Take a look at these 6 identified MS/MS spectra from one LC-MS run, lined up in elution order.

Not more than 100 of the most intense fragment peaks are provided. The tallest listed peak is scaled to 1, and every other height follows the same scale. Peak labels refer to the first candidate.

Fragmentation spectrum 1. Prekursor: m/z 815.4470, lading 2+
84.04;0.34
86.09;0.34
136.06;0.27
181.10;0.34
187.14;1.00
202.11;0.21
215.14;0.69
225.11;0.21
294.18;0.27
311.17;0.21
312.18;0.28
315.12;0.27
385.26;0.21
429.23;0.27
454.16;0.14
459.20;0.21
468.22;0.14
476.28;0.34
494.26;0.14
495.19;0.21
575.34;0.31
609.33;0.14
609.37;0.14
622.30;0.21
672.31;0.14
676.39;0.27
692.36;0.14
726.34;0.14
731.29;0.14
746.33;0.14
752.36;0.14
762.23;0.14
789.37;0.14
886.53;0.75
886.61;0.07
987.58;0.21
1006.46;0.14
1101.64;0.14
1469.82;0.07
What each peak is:
86.09  imm. L/I
187.14  a2
215.14  b2
476.28  y4
575.34  y5
676.39  y6
726.34  b7-H2O
886.53  y8
987.58  y9
1101.64  y10
Matches:
1. TLANENTPLTVDTLK (high, 99%)
Bond coverage: 7 of 14

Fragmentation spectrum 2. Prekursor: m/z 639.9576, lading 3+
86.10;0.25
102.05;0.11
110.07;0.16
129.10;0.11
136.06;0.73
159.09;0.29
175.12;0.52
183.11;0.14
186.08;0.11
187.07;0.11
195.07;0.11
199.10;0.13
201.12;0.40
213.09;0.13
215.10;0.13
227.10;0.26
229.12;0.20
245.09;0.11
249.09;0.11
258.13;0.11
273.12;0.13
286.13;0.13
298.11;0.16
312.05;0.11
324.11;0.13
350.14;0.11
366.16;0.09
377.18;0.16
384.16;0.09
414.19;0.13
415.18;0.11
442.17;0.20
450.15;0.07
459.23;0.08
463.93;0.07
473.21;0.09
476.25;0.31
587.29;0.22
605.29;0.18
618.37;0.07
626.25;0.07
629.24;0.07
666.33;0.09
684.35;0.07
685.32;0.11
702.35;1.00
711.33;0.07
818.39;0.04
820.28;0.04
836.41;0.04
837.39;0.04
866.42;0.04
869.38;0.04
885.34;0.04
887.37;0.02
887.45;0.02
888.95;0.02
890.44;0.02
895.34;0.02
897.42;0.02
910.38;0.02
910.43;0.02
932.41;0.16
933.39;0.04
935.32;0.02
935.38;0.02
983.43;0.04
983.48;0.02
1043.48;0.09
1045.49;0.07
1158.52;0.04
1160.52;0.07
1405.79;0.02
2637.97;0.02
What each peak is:
86.10  imm. L/I
159.09  imm. W
175.12  y1
187.07  b2
213.09  DP internal
215.10  VD internal
227.10  PE internal
273.12  y2-NH3
377.18  y3
442.17  b4-H2O
459.23  y4-NH3
473.21  SWQA internal
476.25  y4
587.29  y5-H2O
605.29  y5
684.35  y6-H2O
685.32  y6-NH3
702.35  y6
866.42  y15 2+
932.41  y8
1045.49  y9
1160.52  y10
Matches:
1. EGSWQAVDIDDPEVSDR (high, 99%)
Bond coverage: 9 of 16

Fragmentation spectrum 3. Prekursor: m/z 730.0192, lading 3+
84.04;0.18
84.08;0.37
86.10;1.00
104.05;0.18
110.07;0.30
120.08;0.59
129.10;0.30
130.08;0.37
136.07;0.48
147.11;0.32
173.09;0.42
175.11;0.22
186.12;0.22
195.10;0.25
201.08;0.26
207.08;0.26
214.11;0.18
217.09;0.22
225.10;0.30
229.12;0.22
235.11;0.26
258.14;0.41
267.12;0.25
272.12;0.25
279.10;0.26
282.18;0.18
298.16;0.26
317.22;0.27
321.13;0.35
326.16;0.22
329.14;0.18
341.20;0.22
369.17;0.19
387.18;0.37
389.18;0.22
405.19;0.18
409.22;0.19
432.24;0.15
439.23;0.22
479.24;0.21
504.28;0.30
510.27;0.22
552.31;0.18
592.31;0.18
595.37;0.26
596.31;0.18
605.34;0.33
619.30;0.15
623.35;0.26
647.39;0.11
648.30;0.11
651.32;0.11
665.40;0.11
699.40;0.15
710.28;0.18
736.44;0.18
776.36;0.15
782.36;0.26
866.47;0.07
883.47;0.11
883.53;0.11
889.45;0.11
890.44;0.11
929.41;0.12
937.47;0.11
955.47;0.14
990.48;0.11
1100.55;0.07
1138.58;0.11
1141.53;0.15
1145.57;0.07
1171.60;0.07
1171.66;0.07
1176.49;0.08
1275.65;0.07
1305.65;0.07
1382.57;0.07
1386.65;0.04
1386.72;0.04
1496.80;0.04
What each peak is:
86.10  imm. L/I
110.07  imm. H
130.08  y1-NH3
147.11  y1
258.14  y2-H2O
387.18  y3-H2O
405.19  y3
409.22  b4
439.23  LSHT internal
504.28  y4
510.27  b5
605.34  b6-H2O
619.30  y5
623.35  b6
736.44  b7
776.36  b13-H2O 2+
782.36  y6
883.47  b8
890.44  y14 2+
929.41  y7
1145.57  b10
Matches:
1. ALSHTLLM(+15.99)FDNFYDVEEK (high, 99%)
Bond coverage: 12 of 17

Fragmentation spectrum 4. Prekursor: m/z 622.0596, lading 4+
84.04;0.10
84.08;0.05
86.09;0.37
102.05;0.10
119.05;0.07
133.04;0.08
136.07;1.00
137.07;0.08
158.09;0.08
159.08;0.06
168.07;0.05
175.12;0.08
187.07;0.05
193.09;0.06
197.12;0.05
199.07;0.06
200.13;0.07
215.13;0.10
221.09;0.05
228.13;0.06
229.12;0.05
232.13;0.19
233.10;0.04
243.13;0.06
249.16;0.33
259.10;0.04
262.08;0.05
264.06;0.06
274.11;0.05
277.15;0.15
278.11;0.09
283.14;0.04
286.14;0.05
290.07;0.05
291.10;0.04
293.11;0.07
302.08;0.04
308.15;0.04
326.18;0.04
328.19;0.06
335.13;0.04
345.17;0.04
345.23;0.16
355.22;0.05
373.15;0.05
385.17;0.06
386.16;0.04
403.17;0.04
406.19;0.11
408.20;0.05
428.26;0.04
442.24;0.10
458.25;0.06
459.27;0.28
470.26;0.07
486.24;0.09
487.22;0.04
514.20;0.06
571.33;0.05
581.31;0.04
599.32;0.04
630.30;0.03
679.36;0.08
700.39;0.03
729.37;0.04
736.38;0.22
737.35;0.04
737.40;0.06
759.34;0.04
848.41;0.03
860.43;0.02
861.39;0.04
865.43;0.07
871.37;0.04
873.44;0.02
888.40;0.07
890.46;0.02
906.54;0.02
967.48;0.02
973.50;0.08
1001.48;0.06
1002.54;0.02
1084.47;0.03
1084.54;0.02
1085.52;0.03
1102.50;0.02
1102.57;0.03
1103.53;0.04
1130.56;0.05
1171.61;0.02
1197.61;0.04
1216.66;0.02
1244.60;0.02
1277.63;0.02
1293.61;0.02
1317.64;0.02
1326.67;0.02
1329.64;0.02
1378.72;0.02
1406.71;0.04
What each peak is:
84.04  imm. E-H2O
102.05  imm. E
158.09  y1-NH3
175.12  y1
232.13  y2
249.16  a2
277.15  b2
328.19  y3-NH3
345.23  y3
403.17  ELC(+57.02) internal
406.19  b3
442.24  y4-NH3
459.27  y4
486.24  AREE internal
630.30  b10-H2O 2+
679.36  y6
736.38  y7
848.41  y8-NH3
865.43  y8
1130.56  b9-H2O
1277.63  b10
1406.71  b11
Matches:
1. LYELC(+57.02)EIAREELTEGGYNIGR (high, 99%)
Bond coverage: 11 of 20

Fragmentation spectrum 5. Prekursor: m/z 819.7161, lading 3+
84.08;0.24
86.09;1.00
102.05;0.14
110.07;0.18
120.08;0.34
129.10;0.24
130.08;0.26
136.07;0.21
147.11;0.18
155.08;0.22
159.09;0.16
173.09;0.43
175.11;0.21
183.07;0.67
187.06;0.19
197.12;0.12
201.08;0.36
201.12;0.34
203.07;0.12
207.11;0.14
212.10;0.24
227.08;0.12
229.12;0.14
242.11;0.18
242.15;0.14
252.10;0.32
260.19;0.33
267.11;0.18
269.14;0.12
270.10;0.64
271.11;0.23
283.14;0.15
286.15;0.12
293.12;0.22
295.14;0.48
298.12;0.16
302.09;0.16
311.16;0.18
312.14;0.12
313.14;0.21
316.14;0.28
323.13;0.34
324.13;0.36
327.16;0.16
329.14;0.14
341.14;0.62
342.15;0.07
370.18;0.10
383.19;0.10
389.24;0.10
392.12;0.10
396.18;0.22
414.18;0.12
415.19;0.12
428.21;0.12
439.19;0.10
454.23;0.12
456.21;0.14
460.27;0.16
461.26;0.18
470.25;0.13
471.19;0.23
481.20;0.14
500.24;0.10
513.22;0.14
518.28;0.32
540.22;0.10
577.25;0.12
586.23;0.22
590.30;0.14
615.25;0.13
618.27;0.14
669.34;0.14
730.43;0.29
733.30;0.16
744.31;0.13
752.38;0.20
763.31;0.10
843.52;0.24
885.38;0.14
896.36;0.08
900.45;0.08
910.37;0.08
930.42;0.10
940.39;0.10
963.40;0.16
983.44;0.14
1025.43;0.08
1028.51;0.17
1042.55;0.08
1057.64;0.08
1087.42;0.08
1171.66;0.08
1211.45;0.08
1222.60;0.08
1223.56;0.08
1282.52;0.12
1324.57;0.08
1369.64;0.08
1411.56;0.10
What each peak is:
84.08  imm. K-NH3
102.05  a1
129.10  y1-H2O
173.09  a2
183.07  b2-H2O
201.08  b2
260.19  y2
270.10  b3-H2O
271.11  b3-H2O M+1
286.15  y5-H2O 2+
316.14  LSD internal
324.13  GHE internal
341.14  b4-H2O
342.15  FGH internal
389.24  y3
414.18  HEF internal
415.19  DLGE internal
454.23  b5-H2O
460.27  y4
471.19  FGHE internal
752.38  y6
1028.51  y8
1222.60  y10
1369.64  y11
1411.56  b14-H2O
Matches:
1. EASALSDLGEDFGHEFYEAELK (fairly high, 90%)
Bond coverage: 8 of 21

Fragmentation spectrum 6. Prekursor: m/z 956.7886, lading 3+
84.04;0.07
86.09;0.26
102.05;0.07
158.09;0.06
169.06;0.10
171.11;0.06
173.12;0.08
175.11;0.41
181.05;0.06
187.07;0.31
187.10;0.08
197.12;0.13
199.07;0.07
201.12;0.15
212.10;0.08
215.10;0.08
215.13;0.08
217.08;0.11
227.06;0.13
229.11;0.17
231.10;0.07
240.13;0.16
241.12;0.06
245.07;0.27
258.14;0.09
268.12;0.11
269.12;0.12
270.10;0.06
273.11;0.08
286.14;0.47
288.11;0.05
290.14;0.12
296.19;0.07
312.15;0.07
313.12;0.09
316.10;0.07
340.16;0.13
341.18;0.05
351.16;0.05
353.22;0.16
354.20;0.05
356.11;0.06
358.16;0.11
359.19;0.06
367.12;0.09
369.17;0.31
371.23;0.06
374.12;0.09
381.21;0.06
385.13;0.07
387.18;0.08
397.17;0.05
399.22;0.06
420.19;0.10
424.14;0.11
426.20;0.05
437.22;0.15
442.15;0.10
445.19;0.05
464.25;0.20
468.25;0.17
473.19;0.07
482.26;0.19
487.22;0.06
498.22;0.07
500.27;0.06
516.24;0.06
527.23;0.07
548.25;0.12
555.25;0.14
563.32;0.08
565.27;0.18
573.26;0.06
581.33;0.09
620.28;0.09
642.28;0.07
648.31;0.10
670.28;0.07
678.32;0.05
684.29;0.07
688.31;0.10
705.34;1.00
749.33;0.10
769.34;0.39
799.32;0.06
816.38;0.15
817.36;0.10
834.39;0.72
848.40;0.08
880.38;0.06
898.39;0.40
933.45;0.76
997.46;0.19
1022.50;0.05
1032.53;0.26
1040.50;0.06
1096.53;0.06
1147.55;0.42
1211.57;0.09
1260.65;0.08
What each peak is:
158.09  y1-NH3
169.06  b2-H2O
175.11  y1
187.07  b2
258.14  a3
268.12  b3-H2O
273.11  y2-NH3
286.14  b3
290.14  y2
356.11  EDE-H2O internal
358.16  LED internal
371.23  a4
374.12  EDE internal
381.21  b4-H2O
399.22  b4
420.19  y3-NH3
437.22  y3
445.19  TVED internal
473.19  DELD internal
482.26  b5-H2O
500.27  b5
548.25  y4-NH3
565.27  y4
581.33  b6-H2O
648.31  y5-CH4SO
705.34  y6-CH4SO
769.34  y6
834.39  y7-CH4SO
880.38  y7-H2O
898.39  y7
933.45  y8-CH4SO
997.46  y8
1040.50  b11-H2O
1096.53  y9
1147.55  y10-CH4SO
1211.57  y10
Matches:
1. EGVITVEDGTGLEDELDVVEGM(+15.99)QFDR (fairly high, 95%)
Bond coverage: 13 of 25

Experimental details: The peptides result from digestion with trypsin.